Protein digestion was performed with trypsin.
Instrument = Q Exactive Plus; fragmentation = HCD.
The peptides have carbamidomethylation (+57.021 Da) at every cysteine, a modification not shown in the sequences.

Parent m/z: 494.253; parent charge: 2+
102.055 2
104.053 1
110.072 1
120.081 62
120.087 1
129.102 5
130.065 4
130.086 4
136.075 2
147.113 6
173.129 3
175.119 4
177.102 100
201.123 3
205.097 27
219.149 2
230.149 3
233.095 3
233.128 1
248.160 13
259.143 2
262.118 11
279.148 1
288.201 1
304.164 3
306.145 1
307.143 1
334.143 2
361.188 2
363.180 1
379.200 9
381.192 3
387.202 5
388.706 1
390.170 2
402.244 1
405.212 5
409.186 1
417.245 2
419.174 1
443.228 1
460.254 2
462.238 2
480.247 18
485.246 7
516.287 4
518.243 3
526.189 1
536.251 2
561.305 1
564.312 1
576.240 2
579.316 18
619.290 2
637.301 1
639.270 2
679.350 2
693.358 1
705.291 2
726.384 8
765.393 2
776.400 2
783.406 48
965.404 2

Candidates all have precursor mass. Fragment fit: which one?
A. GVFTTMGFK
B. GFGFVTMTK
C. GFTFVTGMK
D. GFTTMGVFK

GFGFVTMTK (B). The number of matched b and y ions is 4 for A, 10 for B, 4 for C and 4 for D.

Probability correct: 99%
Labelled peaks:
104.05  immonium M
120.08  immonium F
129.10  y1-H2O
130.09  y1-NH3
147.11  y1
173.13  int. VT-CO
177.10  a2
201.12  int. VT
205.10  b2
230.15  y2-H2O
233.10  int. TM
248.16  y2
262.12  b3
304.16  int. GFV
334.14  int. TMT
361.19  y3-H2O
379.20  y3
381.19  a4
405.21  int. GFVT
409.19  b4
462.24  y4-H2O
480.25  y4
485.25  precursor-H2O 2+
561.31  y5-H2O
579.32  y5
726.38  y6
765.39  y7-H2O
783.41  y7